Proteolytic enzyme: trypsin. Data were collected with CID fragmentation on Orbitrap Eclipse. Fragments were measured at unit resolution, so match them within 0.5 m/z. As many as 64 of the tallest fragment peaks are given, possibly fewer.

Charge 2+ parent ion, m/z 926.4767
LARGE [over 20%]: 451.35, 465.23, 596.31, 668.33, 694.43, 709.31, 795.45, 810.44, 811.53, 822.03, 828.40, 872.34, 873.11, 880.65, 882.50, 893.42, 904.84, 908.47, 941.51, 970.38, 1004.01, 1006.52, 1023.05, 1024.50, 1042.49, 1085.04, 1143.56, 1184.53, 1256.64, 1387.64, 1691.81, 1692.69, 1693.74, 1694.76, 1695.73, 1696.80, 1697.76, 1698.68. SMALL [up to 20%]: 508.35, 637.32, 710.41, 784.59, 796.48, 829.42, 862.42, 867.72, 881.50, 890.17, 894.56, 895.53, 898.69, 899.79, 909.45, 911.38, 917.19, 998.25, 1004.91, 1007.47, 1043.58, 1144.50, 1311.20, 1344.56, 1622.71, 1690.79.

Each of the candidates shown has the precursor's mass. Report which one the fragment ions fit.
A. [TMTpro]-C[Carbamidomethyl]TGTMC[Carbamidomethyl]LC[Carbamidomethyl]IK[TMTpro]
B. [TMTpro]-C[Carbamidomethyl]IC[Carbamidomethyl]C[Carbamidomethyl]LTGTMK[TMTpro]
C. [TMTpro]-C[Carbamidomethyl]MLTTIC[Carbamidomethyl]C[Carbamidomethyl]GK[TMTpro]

(C)

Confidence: 0.99
Assignments: y1 +K[TMTpro] at 451.35 | y2 +G at 508.35 | y3 +C[Carbamidomethyl] at 668.33 | y4 +C[Carbamidomethyl] at 828.40 | y5 +I at 941.51 | y6 +T at 1042.49 | y7 +T at 1143.56 | y8 +L at 1256.64 | y9 +M at 1387.64 | y9++ at 694.43 | b1 +[TMTpro]-C[Carbamidomethyl] at 465.23 | b2 +M at 596.31 | b3 +L at 709.31 | b4 +T at 810.44 | b5 +T at 911.38 | b6 +I at 1024.50 | b7 +C[Carbamidomethyl] at 1184.53 | b8 +C[Carbamidomethyl] at 1344.56 | b5-H2O at 893.42 | b6-H2O at 1006.52 | b3 13C at 710.41 | b4 13C at 811.53 | y4 13C at 829.42 | b5-H2O 13C at 894.56 | b6-H2O 13C at 1007.47 | y6 13C at 1043.58 | y7 13C at 1144.50